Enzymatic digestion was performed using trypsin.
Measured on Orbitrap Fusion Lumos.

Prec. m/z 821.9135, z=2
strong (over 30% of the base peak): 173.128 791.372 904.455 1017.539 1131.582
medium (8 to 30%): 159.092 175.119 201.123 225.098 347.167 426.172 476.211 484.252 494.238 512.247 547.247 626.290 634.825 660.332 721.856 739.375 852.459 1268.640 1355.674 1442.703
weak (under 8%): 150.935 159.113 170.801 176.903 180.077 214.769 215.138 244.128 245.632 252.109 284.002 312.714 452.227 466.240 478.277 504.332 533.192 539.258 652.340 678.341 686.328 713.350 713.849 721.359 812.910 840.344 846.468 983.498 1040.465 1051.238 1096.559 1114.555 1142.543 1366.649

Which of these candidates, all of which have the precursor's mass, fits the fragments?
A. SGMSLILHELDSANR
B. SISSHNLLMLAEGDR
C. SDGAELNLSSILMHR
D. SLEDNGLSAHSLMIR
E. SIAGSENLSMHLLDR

Best fit: B
The counts of b and y ions that match are 2 for A, 21 for B, 1 for C, 4 for D and 5 for E.

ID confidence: very high
Peak annotations: {"a2": 173.128, "y1": 175.119, "b2": 201.123, "internal-SH": 225.098, "internal-HN": 252.109, "y3": 347.167, "internal-SSHN": 426.172, "internal-SHNL": 452.227, "y4": 476.211, "internal-HNLL": 478.277, "a5": 484.252, "b5-H2O": 494.238, "b5": 512.247, "y5": 547.247, "b6": 626.290, "y11^2": 634.825, "y6": 660.332, "y12^2": 678.341, "y13-NH3^2": 713.350, "y13-NH3^2 isotope": 713.849, "b7-H2O": 721.359, "y13^2": 721.856, "b7": 739.375, "y7": 791.372, "parent-H2O^2": 812.910, "b8": 852.459, "y8": 904.455, "b9": 983.498, "y9": 1017.539, "y10-NH3": 1114.555, "y10": 1131.582, "y11": 1268.640, "y12": 1355.674, "y13": 1442.703}